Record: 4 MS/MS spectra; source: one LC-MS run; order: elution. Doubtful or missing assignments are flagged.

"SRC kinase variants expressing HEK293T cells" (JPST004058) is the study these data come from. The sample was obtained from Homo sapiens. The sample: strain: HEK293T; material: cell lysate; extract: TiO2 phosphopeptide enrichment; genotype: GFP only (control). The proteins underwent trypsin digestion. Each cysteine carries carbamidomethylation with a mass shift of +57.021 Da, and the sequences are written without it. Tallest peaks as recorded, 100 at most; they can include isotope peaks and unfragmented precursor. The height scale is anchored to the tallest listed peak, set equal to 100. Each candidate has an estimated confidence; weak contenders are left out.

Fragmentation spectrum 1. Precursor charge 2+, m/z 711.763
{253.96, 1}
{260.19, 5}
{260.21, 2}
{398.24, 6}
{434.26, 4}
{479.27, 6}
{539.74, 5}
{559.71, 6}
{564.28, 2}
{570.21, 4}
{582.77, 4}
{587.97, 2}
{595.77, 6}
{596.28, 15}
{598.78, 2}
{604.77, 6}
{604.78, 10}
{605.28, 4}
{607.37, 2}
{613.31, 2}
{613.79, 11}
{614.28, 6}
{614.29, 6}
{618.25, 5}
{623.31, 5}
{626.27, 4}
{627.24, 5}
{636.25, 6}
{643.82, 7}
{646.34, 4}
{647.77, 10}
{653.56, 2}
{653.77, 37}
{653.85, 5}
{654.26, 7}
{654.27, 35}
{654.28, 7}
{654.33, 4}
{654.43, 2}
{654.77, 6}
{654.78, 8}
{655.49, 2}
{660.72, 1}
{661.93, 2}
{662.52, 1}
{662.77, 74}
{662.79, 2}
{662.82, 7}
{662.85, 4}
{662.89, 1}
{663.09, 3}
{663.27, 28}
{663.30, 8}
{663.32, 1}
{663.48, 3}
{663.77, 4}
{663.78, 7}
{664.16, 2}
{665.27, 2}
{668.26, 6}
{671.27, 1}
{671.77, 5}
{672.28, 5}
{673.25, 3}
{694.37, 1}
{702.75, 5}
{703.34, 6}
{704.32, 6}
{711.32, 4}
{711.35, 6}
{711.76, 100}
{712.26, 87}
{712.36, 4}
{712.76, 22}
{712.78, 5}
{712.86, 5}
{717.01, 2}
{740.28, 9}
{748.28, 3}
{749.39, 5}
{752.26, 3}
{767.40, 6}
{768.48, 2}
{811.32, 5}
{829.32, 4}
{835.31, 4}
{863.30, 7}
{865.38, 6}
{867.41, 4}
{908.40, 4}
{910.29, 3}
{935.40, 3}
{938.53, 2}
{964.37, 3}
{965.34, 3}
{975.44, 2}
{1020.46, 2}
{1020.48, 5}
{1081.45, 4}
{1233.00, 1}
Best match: SCGHQTSAS(ph)S(ph)LK
Confidence: 60%
Next best: SCGHQTS(ph)ASS(ph)LK, 20%; SCGHQTS(ph)AS(ph)SLK, 10%
Localization is not certain.
Labelled peaks, assuming the first: 711.76 prec^2 | 712.26 prec^2 13C | 662.77 prec-98^2 | 712.76 prec^2 13C2 | 740.28 b7-18 | 654.28 y6-98 | 559.71 y9^2 | 702.75 prec-18^2 | 811.32 b8-18 | 835.31 y7-18 | 829.32 b8 | 570.21 b5 | 752.26 y6 | 1020.46 y9-98 | 671.27 b6

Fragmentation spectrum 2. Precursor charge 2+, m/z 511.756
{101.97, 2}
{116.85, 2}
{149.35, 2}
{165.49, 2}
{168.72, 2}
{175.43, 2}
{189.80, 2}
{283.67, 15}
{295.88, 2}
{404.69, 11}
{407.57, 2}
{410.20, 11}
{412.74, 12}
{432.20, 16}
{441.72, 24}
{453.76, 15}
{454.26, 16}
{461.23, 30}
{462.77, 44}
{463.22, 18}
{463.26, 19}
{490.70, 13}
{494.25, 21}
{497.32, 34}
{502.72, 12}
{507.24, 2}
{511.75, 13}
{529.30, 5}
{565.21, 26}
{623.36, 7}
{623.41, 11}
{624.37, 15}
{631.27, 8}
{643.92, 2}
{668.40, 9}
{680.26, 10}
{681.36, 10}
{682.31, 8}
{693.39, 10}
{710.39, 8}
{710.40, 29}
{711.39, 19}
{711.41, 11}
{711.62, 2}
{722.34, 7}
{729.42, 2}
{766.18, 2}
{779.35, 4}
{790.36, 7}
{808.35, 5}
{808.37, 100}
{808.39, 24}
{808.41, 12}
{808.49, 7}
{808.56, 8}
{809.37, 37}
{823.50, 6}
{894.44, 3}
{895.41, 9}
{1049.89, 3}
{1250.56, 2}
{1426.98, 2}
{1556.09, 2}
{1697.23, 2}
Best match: TLSGS(ph)PRPK
Confidence: 95%
Next best: none in contention
Theoretical neutral mass: 1021.4958 Da
Labelled peaks: 808.37 y7 | 462.77 prec-98^2 | 497.32 y4 | 461.23 y8^2 | 463.26 prec-98^2 13C | 283.67 y5-98^2 | 404.69 y7^2 | 681.36 b7-98 | 710.39 y7-98 | 790.36 y7-18 | 623.36 y6-98

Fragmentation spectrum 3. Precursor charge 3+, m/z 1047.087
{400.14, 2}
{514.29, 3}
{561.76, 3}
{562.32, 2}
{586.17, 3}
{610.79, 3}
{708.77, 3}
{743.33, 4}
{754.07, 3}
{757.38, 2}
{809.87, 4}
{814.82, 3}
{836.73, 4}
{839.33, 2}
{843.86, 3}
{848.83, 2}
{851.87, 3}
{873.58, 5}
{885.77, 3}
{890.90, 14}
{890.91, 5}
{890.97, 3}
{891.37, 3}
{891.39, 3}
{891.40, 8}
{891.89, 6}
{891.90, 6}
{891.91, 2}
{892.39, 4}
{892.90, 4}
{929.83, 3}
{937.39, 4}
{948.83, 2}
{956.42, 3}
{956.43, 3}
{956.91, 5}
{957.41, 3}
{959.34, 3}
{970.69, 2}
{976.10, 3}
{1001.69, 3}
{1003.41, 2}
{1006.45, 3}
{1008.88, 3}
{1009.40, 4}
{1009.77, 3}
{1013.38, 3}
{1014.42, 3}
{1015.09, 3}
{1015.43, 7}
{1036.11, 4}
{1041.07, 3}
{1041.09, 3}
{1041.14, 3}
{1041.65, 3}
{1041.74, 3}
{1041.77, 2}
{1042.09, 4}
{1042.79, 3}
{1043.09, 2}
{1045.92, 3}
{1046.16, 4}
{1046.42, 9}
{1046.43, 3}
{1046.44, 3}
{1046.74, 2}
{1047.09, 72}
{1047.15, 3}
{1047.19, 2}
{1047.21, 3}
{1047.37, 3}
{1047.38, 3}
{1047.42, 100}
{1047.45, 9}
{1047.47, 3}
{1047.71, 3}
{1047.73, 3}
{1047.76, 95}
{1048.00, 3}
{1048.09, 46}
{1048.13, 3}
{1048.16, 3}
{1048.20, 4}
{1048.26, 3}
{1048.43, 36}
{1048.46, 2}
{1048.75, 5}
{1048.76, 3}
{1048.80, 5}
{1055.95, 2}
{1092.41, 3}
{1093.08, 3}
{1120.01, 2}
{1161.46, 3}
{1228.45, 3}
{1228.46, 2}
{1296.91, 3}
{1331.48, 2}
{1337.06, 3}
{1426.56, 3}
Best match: NTS(ph)SDNSDVEVMPAQS(ph)PREDEESSIQK
Confidence: 45%
Next best: NTSS(ph)DNSDVEVMPAQS(ph)PREDEESSIQK, 20%; NT(ph)SSDNSDVEVMPAQS(ph)PREDEESSIQK, 5%
Localization is not certain.
Labelled peaks, assuming the first: 1047.09 prec^3 | 890.90 y15^2 | 956.91 y16^2 13C | 1041.09 prec-18^3 | 610.79 y10^2 | 957.41 y16^2 13C2 | 1228.45 b11 | 1014.42 prec-98^3 | 956.42 y16^2 | 562.32 y5 | 1120.01 y19^2

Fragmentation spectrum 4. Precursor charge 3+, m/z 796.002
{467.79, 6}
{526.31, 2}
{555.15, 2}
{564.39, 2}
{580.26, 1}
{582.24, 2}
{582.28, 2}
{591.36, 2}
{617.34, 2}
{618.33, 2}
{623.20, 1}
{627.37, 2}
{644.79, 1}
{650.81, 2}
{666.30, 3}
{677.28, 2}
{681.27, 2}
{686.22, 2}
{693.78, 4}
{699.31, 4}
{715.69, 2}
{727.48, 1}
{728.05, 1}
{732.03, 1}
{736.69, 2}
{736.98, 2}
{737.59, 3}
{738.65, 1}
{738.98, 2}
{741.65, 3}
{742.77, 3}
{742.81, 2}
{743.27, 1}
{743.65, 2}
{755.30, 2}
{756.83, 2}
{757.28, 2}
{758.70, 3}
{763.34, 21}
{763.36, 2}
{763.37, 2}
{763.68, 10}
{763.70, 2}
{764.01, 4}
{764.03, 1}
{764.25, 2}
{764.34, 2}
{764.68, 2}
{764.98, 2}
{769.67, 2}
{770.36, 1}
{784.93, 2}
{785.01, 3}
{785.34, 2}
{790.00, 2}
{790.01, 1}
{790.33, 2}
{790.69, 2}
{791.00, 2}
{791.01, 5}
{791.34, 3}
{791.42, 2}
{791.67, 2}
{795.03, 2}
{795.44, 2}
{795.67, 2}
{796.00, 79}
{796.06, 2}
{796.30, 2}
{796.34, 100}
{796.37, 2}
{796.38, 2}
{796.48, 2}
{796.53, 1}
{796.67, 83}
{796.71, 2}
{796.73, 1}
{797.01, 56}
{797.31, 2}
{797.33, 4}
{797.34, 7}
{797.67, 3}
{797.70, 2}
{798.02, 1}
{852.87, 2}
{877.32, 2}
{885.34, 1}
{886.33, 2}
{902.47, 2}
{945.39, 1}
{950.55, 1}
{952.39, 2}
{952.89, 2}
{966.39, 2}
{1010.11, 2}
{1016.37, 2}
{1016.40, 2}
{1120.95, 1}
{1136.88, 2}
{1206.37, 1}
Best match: GDHNRT(ph)LDRS(ph)GDLGDMEPLK
Confidence: 90%
Next best: none in contention
Theoretical neutral mass: 2384.9822 Da
Labelled peaks: 796.34 prec^3 13C | 796.00 prec^3 | 763.34 prec-98^3 | 763.68 prec-98^3 13C | 764.01 prec-98^3 13C2 | 693.78 b12-98^2 | 699.31 y12^2 | 742.77 b12^2 | 790.00 prec-18^3 | 738.98 y18^3 13C | 617.34 y5 | 790.33 prec-18^3 13C | 966.39 b17-98^2 | 764.34 prec-98^3 13C3 | 902.47 y8 | 756.83 y13^2 | 885.34 b15^2 | 580.26 b5 | 738.65 y18^3 | 743.27 b12^2 13C